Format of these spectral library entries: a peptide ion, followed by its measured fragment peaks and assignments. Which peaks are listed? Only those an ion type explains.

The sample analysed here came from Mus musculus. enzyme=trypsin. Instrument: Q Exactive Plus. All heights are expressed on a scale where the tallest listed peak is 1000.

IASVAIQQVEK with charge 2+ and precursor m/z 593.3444
86.097 ... 1000 = L/I immonium
815.458 ... 500 = y7
185.128 ... 378 = b2
157.133 ... 344 = a2
1001.562 ... 247 = y9
254.149 ... 195 = b3-H2O
129.102 ... 154 = y1-H2O
147.112 ... 127 = y1
258.145 ... 122 = y2-H2O
1072.601 ... 116 = y10
631.349 ... 113 = y5
272.159 ... 111 = b3
84.081 ... 107 = K-NH3 immonium
503.280 ... 100 = y4
914.529 ... 86 = y8
84.045 ... 83 = E-H2O immonium
614.311 ... 77 = y5-NH3
130.086 ... 66 = y1-NH3
329.179 ... 64 = ASVA internal
101.071 ... 60 = Q immonium
375.222 ... 56 = y3
102.055 ... 54 = E immonium
ID confidence: 99%

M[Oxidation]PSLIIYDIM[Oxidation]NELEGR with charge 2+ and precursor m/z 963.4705
1255.561 ... 1000 = y10
1368.641 ... 923 = y11
558.296 ... 621 = b5
1304.642 ... 505 = y11-CH4SO
1481.717 ... 496 = y12
1092.492 ... 476 = y9
1191.561 ... 440 = b10-H2O
445.210 ... 373 = b4
427.198 ... 353 = b4-H2O
671.379 ... 286 = b6
530.300 ... 262 = a5
931.466 ... 251 = b8-H2O
494.296 ... 251 = b5-CH4SO
954.451 ... 224 = prec-H2O++
977.481 ... 202 = y8
1028.500 ... 190 = y9-CH4SO
332.128 ... 157 = b3
314.208 ... 104 = SLI internal
314.115 ... 97 = b3-H2O
699.345 ... 92 = y6-H2O
913.468 ... 85 = y8-CH4SO
864.394 ... 84 = y7
474.270 ... 76 = y4
1664.843 ... 73 = y14-NH3
700.338 ... 72 = y6-NH3
717.355 ... 65 = y6
1681.869 ... 63 = y14
411.258 ... 62 = PSLI internal
296.196 ... 61 = SLI-H2O internal
361.183 ... 58 = y3
949.478 ... 57 = b8
ID confidence: 99%

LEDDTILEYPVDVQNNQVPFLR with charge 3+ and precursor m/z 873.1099
532.323 ... 1000 = y4
987.538 ... 354 = y8
312.154 ... 331 = PVD internal
631.396 ... 220 = y5
1115.599 ... 191 = y9
1329.684 ... 175 = y11
669.306 ... 132 = b6-H2O
197.128 ... 125 = PV internal
215.138 ... 74 = a2
243.134 ... 72 = b2
411.221 ... 69 = PVDV internal
1098.572 ... 67 = y9-NH3
759.460 ... 64 = y6
929.450 ... 62 = b8
574.232 ... 59 = b5
844.940 ... 59 = y14++
473.188 ... 59 = b4
1526.788 ... 57 = y13 isotope
687.327 ... 54 = b6
539.279 ... 51 = PVDVQ internal
1525.796 ... 48 = y13
358.162 ... 46 = b3
228.133 ... 44 = VQ internal
314.098 ... 44 = DDT-H2O internal
800.402 ... 44 = b7
332.110 ... 43 = DDT internal
ID confidence: 99%